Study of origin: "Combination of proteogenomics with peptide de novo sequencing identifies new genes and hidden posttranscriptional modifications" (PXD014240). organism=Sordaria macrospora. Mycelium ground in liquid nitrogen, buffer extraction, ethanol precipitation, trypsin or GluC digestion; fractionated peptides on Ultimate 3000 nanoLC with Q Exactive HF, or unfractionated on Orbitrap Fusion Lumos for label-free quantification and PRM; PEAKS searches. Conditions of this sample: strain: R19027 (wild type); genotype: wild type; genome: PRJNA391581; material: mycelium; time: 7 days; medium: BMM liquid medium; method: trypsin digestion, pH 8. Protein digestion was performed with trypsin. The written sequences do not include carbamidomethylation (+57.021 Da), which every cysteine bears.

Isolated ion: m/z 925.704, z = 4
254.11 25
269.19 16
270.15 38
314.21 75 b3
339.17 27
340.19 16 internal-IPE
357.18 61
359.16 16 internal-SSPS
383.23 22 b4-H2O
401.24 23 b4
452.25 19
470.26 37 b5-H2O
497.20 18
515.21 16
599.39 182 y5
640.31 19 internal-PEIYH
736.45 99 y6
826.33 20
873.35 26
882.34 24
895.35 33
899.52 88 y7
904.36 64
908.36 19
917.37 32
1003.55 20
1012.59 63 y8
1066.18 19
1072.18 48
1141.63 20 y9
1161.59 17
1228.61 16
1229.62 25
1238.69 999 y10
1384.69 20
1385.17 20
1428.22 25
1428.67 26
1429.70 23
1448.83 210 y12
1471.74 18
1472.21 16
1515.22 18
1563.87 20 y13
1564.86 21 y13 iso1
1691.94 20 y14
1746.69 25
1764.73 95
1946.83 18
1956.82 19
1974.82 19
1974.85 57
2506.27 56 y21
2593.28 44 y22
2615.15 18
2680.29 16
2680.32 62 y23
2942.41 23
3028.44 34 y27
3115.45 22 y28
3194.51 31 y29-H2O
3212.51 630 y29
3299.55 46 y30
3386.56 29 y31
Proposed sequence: SLISSPSSSSSSSGQNQEEEKDPIPEIYHPLITR (confidence 99%)
Modifications: none; Matched intensity: 74%; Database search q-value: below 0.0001; Protein's organism: Sordaria macrospora; Order not fixed by the main ion series: S1-I3, G14-E20, P23-I24, P30-R34